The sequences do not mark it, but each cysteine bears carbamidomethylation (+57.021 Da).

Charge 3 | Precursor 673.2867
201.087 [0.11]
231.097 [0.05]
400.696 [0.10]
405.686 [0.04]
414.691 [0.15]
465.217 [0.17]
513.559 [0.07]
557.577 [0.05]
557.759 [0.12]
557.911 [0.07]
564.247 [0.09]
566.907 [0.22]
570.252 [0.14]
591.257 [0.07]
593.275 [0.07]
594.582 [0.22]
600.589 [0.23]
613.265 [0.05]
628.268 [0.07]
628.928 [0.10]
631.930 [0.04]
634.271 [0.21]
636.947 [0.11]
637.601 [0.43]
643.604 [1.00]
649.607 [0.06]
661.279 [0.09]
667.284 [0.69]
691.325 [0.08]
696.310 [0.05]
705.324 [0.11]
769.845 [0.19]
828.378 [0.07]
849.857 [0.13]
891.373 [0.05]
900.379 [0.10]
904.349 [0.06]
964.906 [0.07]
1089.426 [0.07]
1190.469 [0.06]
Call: SVRCTSHTGQASHECTEA (0.99)
Modified residues: only the fixed ones | Formula: C77H124N28O32S2 | Theoretical neutral mass: 2016.8378 Da | Precursor mass error: +0.2 ppm | Matched intensity: 43% | Cleavages seen: 10 of 17 | Measured neutral mass: 2016.838 Da | Stretches of unproven order: S1-S6, G9-Q10, S12-H13
Assignments: y2-18 (201.087), internal TE (231.097), b7-18(2+) (405.686), b7(2+) (414.691), b8(2+) (465.217), b10(2+) (557.759), b11(2+) (593.275), b12-17(2+) (628.268), parent-18(3+) (667.284), b6 (691.325), b13-18(2+) (696.310), b13(2+) (705.324), b14(2+) (769.845), b7 (828.378), b15(2+) (849.857), b16-18(2+) (891.373), b16(2+) (900.379), y8 (904.349), b17(2+) (964.906), y10 (1089.426), y11 (1190.469)

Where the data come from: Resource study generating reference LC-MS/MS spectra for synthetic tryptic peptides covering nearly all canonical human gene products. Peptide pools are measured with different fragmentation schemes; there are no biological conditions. Fragmented by HCD. The sample consists of synthetic peptides.